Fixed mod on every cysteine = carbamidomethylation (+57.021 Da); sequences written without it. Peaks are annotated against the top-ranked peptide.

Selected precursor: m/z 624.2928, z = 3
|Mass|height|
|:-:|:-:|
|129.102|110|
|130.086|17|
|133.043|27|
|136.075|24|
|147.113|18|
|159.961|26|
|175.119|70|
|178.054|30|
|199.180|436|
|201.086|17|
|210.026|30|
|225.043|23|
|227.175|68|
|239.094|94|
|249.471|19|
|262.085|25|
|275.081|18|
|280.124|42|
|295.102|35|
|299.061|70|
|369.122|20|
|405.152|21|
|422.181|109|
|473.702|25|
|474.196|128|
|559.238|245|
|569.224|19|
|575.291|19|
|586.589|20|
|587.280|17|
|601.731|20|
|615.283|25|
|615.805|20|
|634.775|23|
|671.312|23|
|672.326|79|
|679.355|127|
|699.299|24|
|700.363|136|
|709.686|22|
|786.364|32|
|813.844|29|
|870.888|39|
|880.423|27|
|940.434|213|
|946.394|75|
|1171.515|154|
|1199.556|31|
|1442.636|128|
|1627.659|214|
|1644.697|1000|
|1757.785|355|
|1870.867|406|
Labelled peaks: y1 at 175.119 | y3 at 422.181 | y4 at 559.238 | y4^2+ at 280.124 | y5 at 672.326 | y6 at 786.364 | y7 at 946.394 | y7^2+ at 473.702 | y9 at 1171.515 | y11 at 1442.636 | y13 at 1644.697 | y14 at 1757.785 | b2 at 227.175 | b6 at 700.363 | b10 at 1199.556 | y3-NH3 at 405.152 | y10-H2O^2+ at 634.775 | y13-NH3 at 1627.659 | y13-H2O^2+ at 813.844 | y14-NH3^2+ at 870.888 | a2 at 199.180 | precursor at 1870.867 | int. CN at 275.081 | int. SDRD at 474.196 | imm C(cam) at 133.043
Candidates:
- LISDRDPQCNLHCSR [0.99]
Modified residues: only the fixed ones
Explained intensity: 77%
Backbone bonds with an ion: 10 of 14
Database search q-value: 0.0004

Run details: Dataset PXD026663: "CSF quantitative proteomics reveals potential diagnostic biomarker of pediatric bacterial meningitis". Sample from Homo sapiens. Digestion protease: trypsin. MS used: Q Exactive. The software merged each recognised isotope cluster into one peak at charge 1.